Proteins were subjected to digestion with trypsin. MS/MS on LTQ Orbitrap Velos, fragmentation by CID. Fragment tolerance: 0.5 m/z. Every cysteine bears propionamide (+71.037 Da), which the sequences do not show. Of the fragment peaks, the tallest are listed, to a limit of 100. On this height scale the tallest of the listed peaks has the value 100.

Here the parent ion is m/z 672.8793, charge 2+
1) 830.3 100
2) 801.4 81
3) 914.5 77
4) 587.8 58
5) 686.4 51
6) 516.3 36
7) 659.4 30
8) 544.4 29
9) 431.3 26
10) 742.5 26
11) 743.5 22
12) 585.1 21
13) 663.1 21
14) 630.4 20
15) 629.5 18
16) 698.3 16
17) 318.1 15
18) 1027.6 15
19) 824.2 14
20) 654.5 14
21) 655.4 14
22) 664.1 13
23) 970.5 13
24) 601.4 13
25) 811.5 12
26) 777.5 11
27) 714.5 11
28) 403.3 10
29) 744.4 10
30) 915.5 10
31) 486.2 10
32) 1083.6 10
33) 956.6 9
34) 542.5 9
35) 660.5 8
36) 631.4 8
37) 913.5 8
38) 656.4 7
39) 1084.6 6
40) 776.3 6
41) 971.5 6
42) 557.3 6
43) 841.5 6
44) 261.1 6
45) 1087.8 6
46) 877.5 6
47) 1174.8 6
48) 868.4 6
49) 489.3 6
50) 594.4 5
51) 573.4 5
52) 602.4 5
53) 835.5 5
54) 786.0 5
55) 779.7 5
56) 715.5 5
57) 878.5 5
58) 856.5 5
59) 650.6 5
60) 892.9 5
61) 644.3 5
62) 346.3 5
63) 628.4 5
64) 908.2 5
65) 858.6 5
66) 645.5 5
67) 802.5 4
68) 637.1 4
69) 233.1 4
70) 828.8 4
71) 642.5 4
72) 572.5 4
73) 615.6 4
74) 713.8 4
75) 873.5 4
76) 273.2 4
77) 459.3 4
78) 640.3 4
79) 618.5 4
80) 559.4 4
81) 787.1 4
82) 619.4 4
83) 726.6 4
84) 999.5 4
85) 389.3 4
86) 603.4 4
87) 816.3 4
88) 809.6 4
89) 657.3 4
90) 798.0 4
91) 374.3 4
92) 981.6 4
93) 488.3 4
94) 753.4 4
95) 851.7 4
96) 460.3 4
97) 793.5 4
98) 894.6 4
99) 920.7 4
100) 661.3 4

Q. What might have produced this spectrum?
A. AVFIIDPEATIR
Estimated confidence: firm

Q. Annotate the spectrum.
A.
318.1,b(3)
389.3,y(3)
403.3,a(4)
431.3,b(4)
460.3,y(4)
516.3,a(5)
544.4,b(5)
587.8,y(10)++
659.4,b(6)
660.5,b(6) M+1
686.4,y(6)
801.4,y(7)
802.5,y(7) M+1
914.5,y(8)
915.5,y(8) M+1
956.6,b(9)
1027.6,y(9)

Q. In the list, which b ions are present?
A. b3, b4, b5, b6 and b9.

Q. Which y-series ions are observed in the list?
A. y3, y4, y6, y7, y8, y9 and y10.